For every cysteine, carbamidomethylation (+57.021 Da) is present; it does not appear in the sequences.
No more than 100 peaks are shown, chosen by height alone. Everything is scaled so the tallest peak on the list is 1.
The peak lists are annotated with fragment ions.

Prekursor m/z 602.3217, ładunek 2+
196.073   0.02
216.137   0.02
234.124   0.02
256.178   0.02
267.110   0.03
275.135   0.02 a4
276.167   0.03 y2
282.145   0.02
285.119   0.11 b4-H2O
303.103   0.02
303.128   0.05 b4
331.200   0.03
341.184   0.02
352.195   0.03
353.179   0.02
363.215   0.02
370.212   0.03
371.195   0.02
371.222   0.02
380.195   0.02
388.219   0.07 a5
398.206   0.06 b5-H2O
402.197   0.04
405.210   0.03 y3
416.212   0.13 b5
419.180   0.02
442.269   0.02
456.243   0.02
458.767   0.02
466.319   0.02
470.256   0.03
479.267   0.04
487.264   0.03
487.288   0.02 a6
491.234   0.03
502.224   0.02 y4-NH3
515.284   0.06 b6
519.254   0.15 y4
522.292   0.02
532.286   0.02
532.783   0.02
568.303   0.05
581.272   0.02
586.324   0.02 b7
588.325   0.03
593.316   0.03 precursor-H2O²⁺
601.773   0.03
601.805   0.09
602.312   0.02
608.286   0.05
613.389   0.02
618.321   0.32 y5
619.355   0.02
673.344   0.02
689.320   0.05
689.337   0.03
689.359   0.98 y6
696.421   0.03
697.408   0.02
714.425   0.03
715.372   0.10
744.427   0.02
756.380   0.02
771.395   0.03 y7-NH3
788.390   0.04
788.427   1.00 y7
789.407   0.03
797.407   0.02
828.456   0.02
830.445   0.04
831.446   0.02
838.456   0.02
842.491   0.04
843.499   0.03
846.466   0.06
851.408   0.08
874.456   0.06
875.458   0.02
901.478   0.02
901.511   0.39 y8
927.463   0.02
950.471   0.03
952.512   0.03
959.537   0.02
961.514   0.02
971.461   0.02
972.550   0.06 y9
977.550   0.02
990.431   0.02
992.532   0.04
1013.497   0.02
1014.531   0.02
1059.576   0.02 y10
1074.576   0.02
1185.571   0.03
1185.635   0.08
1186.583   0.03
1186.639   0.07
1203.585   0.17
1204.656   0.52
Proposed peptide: GSSALVAVNETR (almost certain, 99%)
Monoisotopic mass: 1202.6255 Da
Precursor mass error: +2.8 ppm
Intensity explained: 55%
Backbone bonds with an ion: 9 of 11
Observed mass: 1202.629 Da
Order taken from the database: G1-S2, T11-R12

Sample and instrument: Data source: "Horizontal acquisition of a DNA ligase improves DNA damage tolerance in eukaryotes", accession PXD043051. Source organism: Adineta vaga. Experimental condition: material: whole animal soluble protein extract. Proteolysis: trypsin. Instrument: timsTOF Pro.